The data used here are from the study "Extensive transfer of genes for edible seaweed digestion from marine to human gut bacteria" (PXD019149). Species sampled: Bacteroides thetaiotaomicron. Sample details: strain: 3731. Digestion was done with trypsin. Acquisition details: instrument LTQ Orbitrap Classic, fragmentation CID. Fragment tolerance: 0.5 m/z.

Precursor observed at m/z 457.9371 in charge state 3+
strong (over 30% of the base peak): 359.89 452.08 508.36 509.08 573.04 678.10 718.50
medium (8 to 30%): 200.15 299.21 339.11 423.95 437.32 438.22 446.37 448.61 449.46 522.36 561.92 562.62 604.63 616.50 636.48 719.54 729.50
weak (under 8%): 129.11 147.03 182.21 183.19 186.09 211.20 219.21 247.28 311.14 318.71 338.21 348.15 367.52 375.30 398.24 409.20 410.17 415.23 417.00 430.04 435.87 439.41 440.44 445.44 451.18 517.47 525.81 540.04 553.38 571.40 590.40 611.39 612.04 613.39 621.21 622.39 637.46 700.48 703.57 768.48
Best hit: QVGAVAKPVFVEK, 99%
PTMs: none
Molecular formula: C64H106N16O17
Precursor error: -2.0 ppm
Bond coverage: 8 of 12
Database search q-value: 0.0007
From protein: Thioredoxin (BT_2229, Q8A5L0)
Position in protein: 87-99
Neutral mass: 1370.789 Da
Fragment ions:
- y1, 147.03
- a2, 200.15
- b4-H2O, 338.21
- b4-NH3, 339.11
- y6++, 359.89
- y3, 375.30
- y7++, 423.95
- b5-H2O, 437.32
- precursor-H2O+++, 452.08
- y9++, 509.08
- y4, 522.36
- y11++, 573.04
- b12-H2O++, 604.63
- y5, 621.21
- b7-H2O, 636.48
- b7-H2O isotope, 637.46
- y6, 718.50
- y6 isotope, 719.54